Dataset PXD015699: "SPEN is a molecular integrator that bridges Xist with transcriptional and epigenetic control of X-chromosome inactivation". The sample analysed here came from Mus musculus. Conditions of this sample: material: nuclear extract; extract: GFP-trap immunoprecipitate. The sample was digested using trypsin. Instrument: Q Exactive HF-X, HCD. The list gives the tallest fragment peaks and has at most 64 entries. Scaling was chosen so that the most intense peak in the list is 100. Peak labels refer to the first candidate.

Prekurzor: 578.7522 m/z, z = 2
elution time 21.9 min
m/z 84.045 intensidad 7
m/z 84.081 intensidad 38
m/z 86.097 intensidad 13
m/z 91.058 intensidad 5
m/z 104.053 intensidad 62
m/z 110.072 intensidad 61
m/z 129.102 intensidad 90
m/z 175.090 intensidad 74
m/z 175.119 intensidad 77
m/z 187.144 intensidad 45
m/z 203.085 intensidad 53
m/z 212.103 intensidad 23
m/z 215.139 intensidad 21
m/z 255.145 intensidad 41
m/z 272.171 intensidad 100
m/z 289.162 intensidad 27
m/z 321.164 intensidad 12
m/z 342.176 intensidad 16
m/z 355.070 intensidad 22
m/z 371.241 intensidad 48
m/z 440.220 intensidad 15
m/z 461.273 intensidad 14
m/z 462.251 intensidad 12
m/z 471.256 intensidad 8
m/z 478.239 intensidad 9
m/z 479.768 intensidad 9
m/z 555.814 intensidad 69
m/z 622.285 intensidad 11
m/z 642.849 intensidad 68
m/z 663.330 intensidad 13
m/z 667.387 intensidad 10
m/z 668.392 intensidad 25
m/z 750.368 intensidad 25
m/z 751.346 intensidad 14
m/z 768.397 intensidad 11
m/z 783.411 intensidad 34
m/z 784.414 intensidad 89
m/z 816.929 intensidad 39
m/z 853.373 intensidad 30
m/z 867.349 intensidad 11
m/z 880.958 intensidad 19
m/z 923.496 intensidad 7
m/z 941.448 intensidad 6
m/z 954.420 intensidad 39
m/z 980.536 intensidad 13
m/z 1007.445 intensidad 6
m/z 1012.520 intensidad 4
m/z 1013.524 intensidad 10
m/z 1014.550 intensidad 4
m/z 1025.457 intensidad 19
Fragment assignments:
  461.27 y4
  663.33 y6
  750.37 y7
  853.37 y8
  954.42 y9
  1025.46 y10
  203.09 b2
  129.10 y1-18
  1007.45 y10-18
  175.09 a2
  84.05 immonium Q-17
  84.08 immonium K-17
  104.05 immonium M
Best match: MATCSSDQSVK
How sure: high
Modifications: none; Theoretical neutral mass: 1155.4900 Da; Error: -0.1 ppm; Protein: Nucleoporin SEH1 (Seh1l, Q8R2U0); Location: 27-37